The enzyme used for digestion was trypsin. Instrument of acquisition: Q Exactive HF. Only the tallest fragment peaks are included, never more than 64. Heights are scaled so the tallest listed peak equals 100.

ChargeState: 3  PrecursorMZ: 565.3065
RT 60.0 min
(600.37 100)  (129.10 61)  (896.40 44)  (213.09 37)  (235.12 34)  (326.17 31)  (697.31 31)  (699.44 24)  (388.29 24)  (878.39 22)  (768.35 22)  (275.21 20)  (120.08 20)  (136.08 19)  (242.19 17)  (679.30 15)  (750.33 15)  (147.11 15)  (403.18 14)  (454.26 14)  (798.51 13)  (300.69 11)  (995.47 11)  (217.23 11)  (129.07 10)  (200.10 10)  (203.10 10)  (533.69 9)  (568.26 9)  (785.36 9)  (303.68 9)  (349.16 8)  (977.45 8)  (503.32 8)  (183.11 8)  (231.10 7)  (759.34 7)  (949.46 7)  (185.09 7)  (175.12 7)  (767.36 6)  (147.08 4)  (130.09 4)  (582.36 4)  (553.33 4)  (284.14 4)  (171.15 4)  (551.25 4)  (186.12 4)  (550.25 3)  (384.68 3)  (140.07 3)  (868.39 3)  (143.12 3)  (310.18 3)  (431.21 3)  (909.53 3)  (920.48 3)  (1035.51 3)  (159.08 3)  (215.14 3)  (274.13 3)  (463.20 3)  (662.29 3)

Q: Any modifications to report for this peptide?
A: Negative.

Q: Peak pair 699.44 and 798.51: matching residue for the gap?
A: Observed 99.07, residue mass 99.07, matched to valine (V).

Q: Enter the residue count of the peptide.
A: The peptide has 14 residues.

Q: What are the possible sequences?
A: HPWFEAQVVPDLKK
Probability correct: 99%
Other contenders: none found

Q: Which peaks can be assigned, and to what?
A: 120.08 immonium F, 129.10 y1-18, 130.09 y1-17, 147.11 y1, 185.09 internal PD-28, 200.10 internal AQ, 213.09 internal PD, 235.12 b2, 242.19 internal LK, 275.21 y2, 284.14 internal PW, 300.69 y5(2+), 326.17 internal PDL, 349.16 b5(2+), 384.68 b6(2+), 388.29 y3, 403.18 b3-18, 431.21 internal PWF, 454.26 internal PDLK, 463.20 internal WFE, 503.32 y4, 550.25 b4-18, 568.26 b4, 582.36 y5-18, 600.37 y5, 679.30 b5-18, 697.31 b5, 699.44 y6, 750.33 b6-18, 759.34 internal PWFEAQ, 768.35 b6, 798.51 y7, 878.39 b7-18, 896.40 b7, 909.53 y8-17, 977.45 b8-18, 995.47 b8

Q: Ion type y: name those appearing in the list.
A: y1, y2, y3, y4, y5, y6 and y7.

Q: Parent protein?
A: Uracil-DNA glycosylase family protein (IGS65_002125, A0AAX1K3S6), residues 173 to 186.

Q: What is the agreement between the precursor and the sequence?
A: Against the calculated m/z of 565.3069, the error is -0.7 ppm.

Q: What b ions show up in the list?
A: b2, b4, b5, b6, b7 and b8.